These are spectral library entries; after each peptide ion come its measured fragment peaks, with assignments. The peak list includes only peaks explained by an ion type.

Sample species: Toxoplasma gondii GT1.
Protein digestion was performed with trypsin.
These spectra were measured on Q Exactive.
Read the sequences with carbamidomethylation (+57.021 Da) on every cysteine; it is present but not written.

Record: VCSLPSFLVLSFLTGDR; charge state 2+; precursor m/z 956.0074
1451.787: 999 <y13+>
329.127: 345 <b3-H2O+>
347.137: 287 <b3+>
260.106: 216 <b2+>
1120.627: 157 <y10+>
1007.549: 148 <y9+>
795.398: 147 <y7+>
908.478: 125 <y8+>
1651.914: 119 <y15+>
175.119: 75 <y1+>
1267.695: 73 <y11+>
1354.727: 70 <y12+>
442.211: 61 <b4-H2O+>
343.143: 60 <int. CSL-H2O>
361.153: 60 <int. CSL>
1433.776: 54 <y13-H2O+>
332.159: 46 <int. PSF>
314.150: 45 <int. PSF-H2O>
448.213: 42 <y4+>
445.242: 42 <int. LPSF>
544.315: 42 <int. PSFLV>
708.363: 40 <y6+>
232.110: 32 <a2+>
Certainty: 0.99

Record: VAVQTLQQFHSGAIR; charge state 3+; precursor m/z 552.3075
171.113: 999 <b2+>
143.118: 789 <a2+>
684.858: 705 <y12-NH3++>
640.352: 679 <y6+>
629.340: 675 <y11++>
787.419: 651 <y7+>
915.480: 580 <y8+>
503.294: 559 <y5+>
120.081: 511 <Imm-F>
513.762: 475 <y9-NH3++>
1043.540: 475 <y9+>
175.119: 469 <y1+>
684.364: 408 <b13++>
228.134: 334 <int. VQ>
578.815: 316 <y10++>
513.269: 290 <y9-H2O++>
416.262: 244 <y4+>
187.144: 216 <int. TL-CO>
1156.626: 190 <y10+>
693.363: 187 <y12++>
522.271: 169 <y9++>
215.139: 160 <int. TL>
1257.674: 160 <y11+>
722.414: 157 <b7-H2O+>
1026.518: 147 <y9-NH3+>
449.732: 131 <y8-NH3++>
270.179: 128 <b3+>
288.205: 119 <y2+>
242.150: 116 <int. LQ>
742.902: 113 <y13++>
329.182: 111 <int. VQT>
343.200: 110 <int. QTL>
299.171: 107 <int. AVQ>
898.453: 105 <y8-NH3+>
311.171: 103 <int. VQT-H2O>
620.827: 102 <y11-NH3++>
620.328: 100 <b11++>
Certainty: 0.99

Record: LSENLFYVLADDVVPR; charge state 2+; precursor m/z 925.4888
1146.614: 999 <y10+>
1293.682: 763 <y11+>
884.484: 692 <y8+>
983.551: 599 <y9+>
771.399: 463 <y7+>
272.172: 329 <y2+>
470.310: 277 <y4+>
585.337: 262 <y5+>
444.207: 239 <b4+>
700.364: 168 <y6+>
331.124: 154 <int. SEN>
557.299: 143 <b5+>
201.123: 133 <b2+>
371.240: 118 <y3+>
175.119: 116 <y1+>
173.129: 102 <a2+>
375.202: 97 <int. NLF>
426.199: 92 <b4-H2O+>
1406.768: 86 <y12+>
1520.800: 82 <y13+>
540.267: 79 <b5-NH3+>
529.298: 79 <a5+>
255.145: 75 <y2-NH3+>
228.134: 74 <int. NL>
244.092: 71 <int. EN>
416.212: 71 <a4+>
136.076: 63 <Imm-Y>
687.336: 63 <b6-NH3+>
183.113: 61 <b2-H2O+>
539.277: 53 <b5-H2O+>
312.155: 53 <b3-H2O+>
427.186: 49 <b4-NH3+>
187.071: 48 <int. AD>
Certainty: 0.99

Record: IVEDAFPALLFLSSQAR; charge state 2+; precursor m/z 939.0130
1202.686: 999 <y11+>
1349.755: 163 <y12+>
808.429: 129 <y7+>
185.164: 110 <a2+>
921.512: 109 <y8+>
548.276: 85 <y5+>
213.159: 82 <b2+>
316.113: 79 <int. EDA>
528.266: 64 <b5+>
661.362: 63 <y6+>
415.181: 62 <int. VEDA>
334.138: 60 <int. DAF>
1034.598: 59 <y9+>
463.181: 53 <int. EDAF>
1105.630: 52 <y10+>
1535.814: 49 <y14+>
1420.792: 48 <y13+>
1664.861: 46 <y15+>
344.146: 44 <int. VED>
500.269: 41 <a5+>
282.180: 41 <int. PAL>
457.229: 40 <b4+>
461.246: 34 <y4+>
298.102: 27 <int. EDA-H2O>
175.119: 25 <y1+>
542.334: 24 <int. PALLF>
219.112: 24 <int. AF>
229.116: 23 <int. VE>
1184.680: 21 <y11-H2O+>
395.265: 19 <int. PALL>
245.075: 19 <int. ED>
169.096: 17 <int. PA>
261.160: 16 <int. LF>
246.154: 15 <y2+>
342.201: 15 <b3+>
601.850: 14 <y11++>
Certainty: 0.99